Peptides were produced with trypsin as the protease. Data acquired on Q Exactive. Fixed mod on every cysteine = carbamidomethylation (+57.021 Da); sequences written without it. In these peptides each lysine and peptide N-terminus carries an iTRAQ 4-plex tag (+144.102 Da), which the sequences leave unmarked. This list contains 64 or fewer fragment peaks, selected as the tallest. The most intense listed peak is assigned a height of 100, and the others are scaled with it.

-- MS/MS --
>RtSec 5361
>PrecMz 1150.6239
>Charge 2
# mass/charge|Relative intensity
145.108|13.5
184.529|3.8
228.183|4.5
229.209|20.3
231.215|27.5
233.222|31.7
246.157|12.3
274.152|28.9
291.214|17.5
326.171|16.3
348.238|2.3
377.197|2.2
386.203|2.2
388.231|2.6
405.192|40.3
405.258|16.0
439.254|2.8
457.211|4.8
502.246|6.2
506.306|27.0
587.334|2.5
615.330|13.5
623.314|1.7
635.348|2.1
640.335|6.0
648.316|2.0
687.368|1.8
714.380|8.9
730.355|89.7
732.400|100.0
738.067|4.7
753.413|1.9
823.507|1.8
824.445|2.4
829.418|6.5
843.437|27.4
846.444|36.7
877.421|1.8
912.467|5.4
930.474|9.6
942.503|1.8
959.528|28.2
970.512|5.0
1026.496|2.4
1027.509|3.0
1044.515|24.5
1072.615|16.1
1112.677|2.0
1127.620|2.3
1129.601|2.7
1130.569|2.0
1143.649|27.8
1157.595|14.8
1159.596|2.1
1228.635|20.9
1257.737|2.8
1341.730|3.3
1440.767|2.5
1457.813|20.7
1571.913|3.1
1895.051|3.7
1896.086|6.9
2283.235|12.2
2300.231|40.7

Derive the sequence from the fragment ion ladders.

A precursor at m/z 1150.6239 with charge 2+ means a neutral mass of 2299.233 Da.

y ions, from the C-terminus, starting at water plus a proton (19.018):
y1 291.214: +272.196 = K(+144.10)
y2 405.258: +114.044 = N
y3 506.306: +101.048 = T
y4 635.348: +129.042 = E
y5 732.400: +97.052 = P
y6 846.444: +114.044 = N
y7 959.528: +113.084 = L/I
y8 1072.615: +113.087 = L/I
y9 1143.649: +71.034 = A
y ion 1457.813: +314.164 = an unread stretch
Last y ion to MH+: 842.43 = an unread stretch

Start at 1.007 (a proton) and follow the b series from the N-terminus:
b1 274.152: +273.145 = E with the terminal +144.10
b2 405.192: +131.040 = M
b3 502.246: +97.054 = P
b4 615.330: +113.084 = L/I
b5 730.355: +115.025 = D
b6 843.437: +113.082 = L/I
b7 930.474: +87.037 = S
b8 1044.515: +114.041 = N
b9 1157.595: +113.080 = L/I
b10 1228.635: +71.040 = A
b11 1341.730: +113.095 = L/I

Calculated mass 2299.234 Da; matched peptide EMPLDISNIAILNPETNK. The masses do not tell L from I, so that choice is not read from the ladders.

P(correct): 99%
Explained peaks: y1 +K 291.214, y2 +N 405.258, y3 +T 506.306, y4 +E 635.348, y5 +P 732.400, y6 +N 846.444, y7 +L 959.528, y8 +I 1072.615, y9 +A 1143.649, y12 +SNI 1457.813, b1 +E 274.152, b2 +M 405.192, b3 +P 502.246, b4 +L 615.330, b5 +D 730.355, b6 +I 843.437, b7 +S 930.474, b8 +N 1044.515, b9 +I 1157.595, b10 +A 1228.635, b11 +I 1341.730, y2-NH3 388.231, y6-NH3 829.418, y7-NH3 942.503, b7-H2O 912.467, b8-H2O 1026.496, a1 246.157, a2 377.197, a4 587.334, a9 1129.601, prec 2300.231, internal-PLD 326.171, internal-SNIA 386.203, internal-PLDI 439.254, internal-MPLD 457.211, internal-PLDISN 640.335, cleaved tag 145.108, b8-H2O+i 1027.509